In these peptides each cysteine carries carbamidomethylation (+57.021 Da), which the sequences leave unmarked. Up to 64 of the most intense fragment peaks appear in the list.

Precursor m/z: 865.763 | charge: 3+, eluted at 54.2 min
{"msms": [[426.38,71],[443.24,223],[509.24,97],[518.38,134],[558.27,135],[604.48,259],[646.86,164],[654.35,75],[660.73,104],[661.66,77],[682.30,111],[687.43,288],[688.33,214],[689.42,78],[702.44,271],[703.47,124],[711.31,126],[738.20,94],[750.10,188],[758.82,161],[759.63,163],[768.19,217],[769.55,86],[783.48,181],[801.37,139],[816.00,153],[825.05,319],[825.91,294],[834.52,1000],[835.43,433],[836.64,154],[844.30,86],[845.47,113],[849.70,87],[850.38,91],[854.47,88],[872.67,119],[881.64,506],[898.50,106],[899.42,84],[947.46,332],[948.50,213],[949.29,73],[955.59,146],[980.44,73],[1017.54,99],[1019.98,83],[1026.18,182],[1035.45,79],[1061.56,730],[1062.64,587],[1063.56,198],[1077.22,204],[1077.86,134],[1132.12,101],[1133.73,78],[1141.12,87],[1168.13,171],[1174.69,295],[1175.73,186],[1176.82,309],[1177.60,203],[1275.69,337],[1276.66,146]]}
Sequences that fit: {"ASTATLHTN[+0.9840]HGDITLNLFEDQAPK": 0.95}
Calculated mass: 2594.2613 Da; Bond coverage: 16 of 23; Observed mass: 2594.267 Da; Residues whose order the peaks leave open: A1-L6, G11-D12, P23-K24
Identified fragments: 443.24: y4+, 558.27: y5+, 687.43: y6+, 834.52: y7+, 947.46: y8+, 1061.56: y9+, 1174.69: y10+, 1275.69: y11+, 849.70: y15++, 1026.18: y18++, 682.30: b7+, 783.48: b8+, 898.50: b9+, 1035.45: b10+, 518.38: b10++, 604.48: b12++, 711.31: b14++, 768.19: b15++, 825.05: b16++, 881.64: b17++, 1077.22: b20++, 1141.12: b21++, 1176.82: b22++, 426.38: y4-NH3+, 702.44: b14-H2O++, 816.00: b16-H2O++, 872.67: b17-H2O++, 1132.12: b21-H2O++, 654.35: a7+, 835.43: y7+ 13C, 948.50: y8+ 13C, 1062.64: y9+ 13C, 1175.73: y10+ 13C, 1276.66: y11+ 13C

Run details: The sample is from Cutibacterium granulosum DSM 20700. The digesting enzyme was trypsin. For these measurements the instrument was Orbitrap Fusion Lumos and fragmentation was done by CID. Fragment masses are of low resolution, good to about 0.5 m/z.